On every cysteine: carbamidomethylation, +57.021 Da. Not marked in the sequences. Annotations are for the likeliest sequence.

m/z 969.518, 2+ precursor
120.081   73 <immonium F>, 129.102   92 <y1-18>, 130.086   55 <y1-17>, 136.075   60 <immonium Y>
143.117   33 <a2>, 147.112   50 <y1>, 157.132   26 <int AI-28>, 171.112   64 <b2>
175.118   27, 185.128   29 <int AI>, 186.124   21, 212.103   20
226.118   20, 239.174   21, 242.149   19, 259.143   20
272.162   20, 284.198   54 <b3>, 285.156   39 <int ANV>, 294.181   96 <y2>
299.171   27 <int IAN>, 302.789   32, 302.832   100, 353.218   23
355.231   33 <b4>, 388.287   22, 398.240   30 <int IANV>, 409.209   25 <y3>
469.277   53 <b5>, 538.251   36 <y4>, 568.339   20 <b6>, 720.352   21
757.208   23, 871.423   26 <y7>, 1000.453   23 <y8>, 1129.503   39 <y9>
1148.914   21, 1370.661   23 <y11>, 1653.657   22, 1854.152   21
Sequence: VAIANVLKEEGYIEDFK [0.99]
PTMs: none
Elemental formula: C89H140N20O28
Calculated monoisotopic mass: 1937.0146 Da
Bonds covered: 12 of 16
Protein's organism: Proteus mirabilis
Neutral mass: 1937.021 Da

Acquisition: The study's record names Candida albicans and Proteus mirabilis HI4320. Conditions of this sample: strain: HI4320; medium: KBM cell culture medium; treatment: none (unconditioned medium); time: 5 h. The peptides come from proteins digested with trypsin. Data were collected on Q Exactive HF.